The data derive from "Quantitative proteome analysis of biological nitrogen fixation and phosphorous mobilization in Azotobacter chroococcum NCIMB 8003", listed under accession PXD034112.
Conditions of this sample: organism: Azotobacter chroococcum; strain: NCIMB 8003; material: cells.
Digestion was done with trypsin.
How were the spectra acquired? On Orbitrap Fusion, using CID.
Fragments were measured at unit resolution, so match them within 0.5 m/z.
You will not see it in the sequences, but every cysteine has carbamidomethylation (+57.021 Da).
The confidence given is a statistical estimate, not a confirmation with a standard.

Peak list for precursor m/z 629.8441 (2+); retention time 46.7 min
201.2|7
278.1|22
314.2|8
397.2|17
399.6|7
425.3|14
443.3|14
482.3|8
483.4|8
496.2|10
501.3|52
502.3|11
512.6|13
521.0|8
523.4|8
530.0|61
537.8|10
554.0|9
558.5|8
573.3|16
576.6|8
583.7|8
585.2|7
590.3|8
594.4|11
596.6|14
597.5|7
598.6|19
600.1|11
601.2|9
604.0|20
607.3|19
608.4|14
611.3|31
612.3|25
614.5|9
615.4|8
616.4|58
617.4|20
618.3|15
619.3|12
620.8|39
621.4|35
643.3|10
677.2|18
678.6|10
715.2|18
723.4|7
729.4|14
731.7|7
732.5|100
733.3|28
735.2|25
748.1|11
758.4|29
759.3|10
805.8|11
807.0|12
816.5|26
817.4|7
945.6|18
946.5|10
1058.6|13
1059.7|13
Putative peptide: TVIESLDPQTR (0.99)
Mods: none; Matched intensity: 39%; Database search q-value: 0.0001; Measured neutral mass: 1257.674 Da
Matched peaks:
m/z 201.2: b2
m/z 314.2: b3
m/z 425.3: b4-H2O
m/z 443.3: b4
m/z 483.4: y4-H2O
m/z 501.3: y4
m/z 502.3: y4 13C
m/z 521.0: y9-H2O^2+
m/z 530.0: y9^2+
m/z 616.4: y5
m/z 617.4: y5 13C
m/z 620.8: precursor-H2O^2+
m/z 643.3: b6
m/z 729.4: y6
m/z 758.4: b7
m/z 759.3: b7 13C
m/z 816.5: y7
m/z 817.4: y7 13C
m/z 945.6: y8
m/z 946.5: y8 13C
m/z 1058.6: y9